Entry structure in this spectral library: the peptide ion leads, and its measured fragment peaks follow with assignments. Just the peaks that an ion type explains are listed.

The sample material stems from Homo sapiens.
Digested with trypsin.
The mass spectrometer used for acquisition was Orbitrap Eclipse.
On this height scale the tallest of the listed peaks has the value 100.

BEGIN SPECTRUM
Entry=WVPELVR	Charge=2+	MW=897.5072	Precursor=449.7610
86.096   6 = imm L/I
102.055   2 = imm E
159.091   5 = imm W
175.118   7 = y(1)
199.105   3 = int PE-CO
227.103   5 = int PE
258.160   44 = a(2)
286.155   4 = b(2)
307.187   28 = y(5)++
340.187   3 = int PEL
387.271   11 = y(3)
516.314   9 = y(4)
595.353   2 = y(5)-H2O
596.338   5 = y(5)-NH3
613.366   100 = y(5)
END SPECTRUM
Match confidence: near certain

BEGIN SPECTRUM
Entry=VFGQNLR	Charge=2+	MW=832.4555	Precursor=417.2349
86.096   15 = imm L/I
120.080   100 = imm F
175.119   21 = y(1)
219.149   34 = a(2)
247.146   7 = b(2)
402.251   8 = y(3)
408.721   9 = p-NH3++
530.304   9 = y(4)
587.328   99 = y(5)
734.398   54 = y(6)
END SPECTRUM
Match confidence: near certain